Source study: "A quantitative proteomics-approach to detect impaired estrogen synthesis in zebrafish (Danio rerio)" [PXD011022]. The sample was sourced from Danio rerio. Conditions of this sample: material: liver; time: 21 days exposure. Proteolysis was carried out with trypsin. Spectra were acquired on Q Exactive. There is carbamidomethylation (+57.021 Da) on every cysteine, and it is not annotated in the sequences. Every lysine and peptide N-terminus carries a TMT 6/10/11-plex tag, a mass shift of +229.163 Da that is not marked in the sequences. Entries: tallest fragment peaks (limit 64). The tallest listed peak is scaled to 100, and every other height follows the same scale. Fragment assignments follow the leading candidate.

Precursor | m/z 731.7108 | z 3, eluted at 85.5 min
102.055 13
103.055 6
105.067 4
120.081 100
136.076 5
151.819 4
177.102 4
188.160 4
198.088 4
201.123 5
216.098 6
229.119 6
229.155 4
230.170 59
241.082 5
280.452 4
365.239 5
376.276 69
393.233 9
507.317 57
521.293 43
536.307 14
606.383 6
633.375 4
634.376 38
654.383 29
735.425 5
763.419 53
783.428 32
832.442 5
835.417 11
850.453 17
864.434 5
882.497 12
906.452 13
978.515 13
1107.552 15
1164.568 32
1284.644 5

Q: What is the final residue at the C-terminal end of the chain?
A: The residue is lysine (K).

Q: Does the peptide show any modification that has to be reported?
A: None.

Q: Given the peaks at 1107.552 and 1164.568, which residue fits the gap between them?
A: Observed 57.016, residue mass 57.021, matched to glycine (G).

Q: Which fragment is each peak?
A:
ion	m/z
immonium E	102.055
immonium F	120.081
immonium Y	136.076
SQ-18 internal	198.088
VE-28 internal	201.123
SQ internal	216.098
VE internal	229.119
intact tag	230.170
a1	365.239
y1	376.276
b1	393.233
y2	507.317
b2	521.293
a3	606.383
b3	634.376
y3	654.383
a4	735.425
b4	763.419
y4	783.428
b5-18	832.442
b5	850.453
y5	882.497
b6	978.515
b7	1107.552
b8	1164.568

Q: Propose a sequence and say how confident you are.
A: YQLESQEGFVEFMK, probability 0.99

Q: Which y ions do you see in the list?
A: y1, y2, y3, y4 and y5.